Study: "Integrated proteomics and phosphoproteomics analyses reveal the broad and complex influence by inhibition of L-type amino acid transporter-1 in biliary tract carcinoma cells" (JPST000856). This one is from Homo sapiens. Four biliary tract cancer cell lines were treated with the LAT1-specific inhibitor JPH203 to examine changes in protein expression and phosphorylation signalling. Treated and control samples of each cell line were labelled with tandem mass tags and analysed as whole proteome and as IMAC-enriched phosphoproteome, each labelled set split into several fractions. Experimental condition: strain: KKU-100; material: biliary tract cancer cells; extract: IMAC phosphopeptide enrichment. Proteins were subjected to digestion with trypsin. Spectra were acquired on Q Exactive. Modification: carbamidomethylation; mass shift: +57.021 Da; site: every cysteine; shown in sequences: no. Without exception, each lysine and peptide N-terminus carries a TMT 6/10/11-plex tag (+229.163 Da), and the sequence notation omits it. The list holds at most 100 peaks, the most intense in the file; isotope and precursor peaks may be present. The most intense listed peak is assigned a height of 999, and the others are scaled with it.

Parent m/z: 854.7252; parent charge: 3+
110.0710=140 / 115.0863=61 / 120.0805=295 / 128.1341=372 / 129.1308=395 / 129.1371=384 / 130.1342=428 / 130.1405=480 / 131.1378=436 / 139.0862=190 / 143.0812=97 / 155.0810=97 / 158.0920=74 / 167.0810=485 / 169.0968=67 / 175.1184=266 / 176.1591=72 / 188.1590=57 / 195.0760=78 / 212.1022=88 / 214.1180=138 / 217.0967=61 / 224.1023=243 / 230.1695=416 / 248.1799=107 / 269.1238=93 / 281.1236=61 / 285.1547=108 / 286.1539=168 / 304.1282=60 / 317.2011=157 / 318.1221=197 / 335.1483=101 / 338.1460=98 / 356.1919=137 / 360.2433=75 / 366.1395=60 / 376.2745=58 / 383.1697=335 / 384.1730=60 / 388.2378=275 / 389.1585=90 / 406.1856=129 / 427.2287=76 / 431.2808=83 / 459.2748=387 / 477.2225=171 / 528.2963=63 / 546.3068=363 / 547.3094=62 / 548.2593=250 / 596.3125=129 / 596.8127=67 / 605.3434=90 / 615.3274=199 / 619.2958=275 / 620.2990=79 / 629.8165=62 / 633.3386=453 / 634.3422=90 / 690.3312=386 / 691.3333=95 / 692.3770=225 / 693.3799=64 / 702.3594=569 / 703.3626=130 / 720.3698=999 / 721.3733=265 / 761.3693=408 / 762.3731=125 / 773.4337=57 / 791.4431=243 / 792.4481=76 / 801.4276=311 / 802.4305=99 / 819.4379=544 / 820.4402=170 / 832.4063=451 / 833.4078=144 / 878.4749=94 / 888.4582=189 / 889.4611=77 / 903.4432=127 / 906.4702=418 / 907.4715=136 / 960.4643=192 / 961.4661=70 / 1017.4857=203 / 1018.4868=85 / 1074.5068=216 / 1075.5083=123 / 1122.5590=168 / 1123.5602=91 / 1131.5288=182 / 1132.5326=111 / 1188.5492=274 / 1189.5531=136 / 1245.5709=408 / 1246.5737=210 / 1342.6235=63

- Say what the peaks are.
  720.3698 b6, 702.3594 b6-H2O, 819.4379 b7, 130.1405 reporter ion, 633.3386 b5, 832.4063 y9, 131.1378 reporter ion, 130.1342 reporter ion, 906.4702 b8, 230.1695 whole tag, 761.3693 y8, 1245.5709 y16, 129.1308 reporter ion, 459.2748 b3, 690.3312 y7, 129.1371 reporter ion, 128.1341 reporter ion, 546.3068 b4, 801.4276 b7-H2O, 120.0805 imm. F, 619.2958 y6, 388.2378 b2, 1188.5492 y15, 175.1184 y1, 721.3733 b6 13C, 548.2593 y5, 791.4431 a7, 692.3770 a6, 1074.5068 y13, 1246.5737 y16 13C, 1017.4857 y12, 615.3274 b5-H2O, 318.1221 y2-NH3, 960.4643 y11, 888.4582 b8-H2O, 1131.5288 y14, 477.2225 y4, 820.4402 b7 13C, 1122.5590 b10-H3PO4, 317.2011 b1, 833.4078 y9 13C, 214.1180 int. AAA, 1189.5531 y15 13C, 907.4715 b8 13C, 703.3626 b6-H2O 13C, 406.1856 y3, 903.4432 y10, 762.3731 y8 13C, 1075.5083 y13 13C, 1132.5326 y14 13C, 285.1547 int. AAAA, 335.1483 y2, 802.4305 b7-H2O 13C, 143.0812 int. AA, 155.0810 int. PG, 691.3333 y7 13C, 878.4749 a8, 269.1238 int. PGGG, 1123.5602 b10-H3PO4 13C, 389.1585 y3-NH3, 634.3422 b5 13C, 605.3434 a5, 212.1022 int. PGG, 1018.4868 y12 13C, 431.2808 a3, 620.2990 y6 13C, 889.4611 b8-H2O 13C, 792.4481 a7 13C, 360.2433 a2, 158.0920 y1-NH3, 961.4661 y11 13C, 693.3799 a6 13C, 1342.6235 y17, 528.2963 b4-H2O, 547.3094 b4 13C, 115.0863 int. AA-CO

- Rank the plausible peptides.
  SAASSSVSFS[Phospho]PGGGGGGAAAAAAAACR
Probability correct: 98%

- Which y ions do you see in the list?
  y1, y2, y3, y4, y5, y6, y7, y8, y9, y10, y11, y12, y13, y14, y15, y16 and y17.

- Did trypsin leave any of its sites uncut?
  None were missed.